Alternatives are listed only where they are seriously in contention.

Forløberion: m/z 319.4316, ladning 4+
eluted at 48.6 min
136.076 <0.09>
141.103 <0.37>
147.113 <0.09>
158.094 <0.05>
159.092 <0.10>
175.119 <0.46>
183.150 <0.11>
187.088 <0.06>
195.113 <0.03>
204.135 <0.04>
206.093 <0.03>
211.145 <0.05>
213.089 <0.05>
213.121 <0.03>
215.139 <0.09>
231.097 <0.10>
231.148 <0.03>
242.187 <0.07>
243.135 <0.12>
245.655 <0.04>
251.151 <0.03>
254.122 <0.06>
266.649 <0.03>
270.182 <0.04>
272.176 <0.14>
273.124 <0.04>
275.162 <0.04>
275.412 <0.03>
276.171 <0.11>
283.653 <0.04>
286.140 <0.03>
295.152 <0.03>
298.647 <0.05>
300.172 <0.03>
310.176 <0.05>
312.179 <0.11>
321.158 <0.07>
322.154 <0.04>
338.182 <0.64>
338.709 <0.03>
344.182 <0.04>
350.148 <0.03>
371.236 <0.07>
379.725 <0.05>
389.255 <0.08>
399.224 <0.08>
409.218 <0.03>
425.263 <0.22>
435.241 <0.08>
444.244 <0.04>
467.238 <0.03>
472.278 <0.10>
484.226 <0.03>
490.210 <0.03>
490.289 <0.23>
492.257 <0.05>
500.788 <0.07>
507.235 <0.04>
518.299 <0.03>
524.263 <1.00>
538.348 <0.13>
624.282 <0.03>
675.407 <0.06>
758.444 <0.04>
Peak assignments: 175.119 is y1 +R | 312.179 is y2 +H | 425.263 is y3 +I | 538.348 is y4 +I | 675.407 is y5 +H | 211.145 is b2 +LP | 158.094 is y1-NH3 | 295.152 is y2-NH3 | 758.444 is y6-CH4SO | 467.238 is y7-H2O^2 | 183.150 is a2
Potential peptides: {"LPLEM[Oxidation]HIIHR": 0.99}
Chemical formula: C57H95N17O14S | Share of listed intensity explained: 21% | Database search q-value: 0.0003 | Source protein: Alpha-carbonic anhydrase domain-containing protein (101738069, A0A8R2AKQ6) | Residues: 141-150 | Protein's organism: Bombyx mori | Observed mass: 1273.697 Da

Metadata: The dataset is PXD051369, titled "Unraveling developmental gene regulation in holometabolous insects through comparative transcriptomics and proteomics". The sample analysed here came from Bombyx mori. Sample details: material: whole animal; time: pupa, day 3 post-pupation; stage: pupa. The enzyme used for digestion was trypsin. How were the spectra acquired? On Orbitrap Exploris 480, using HCD.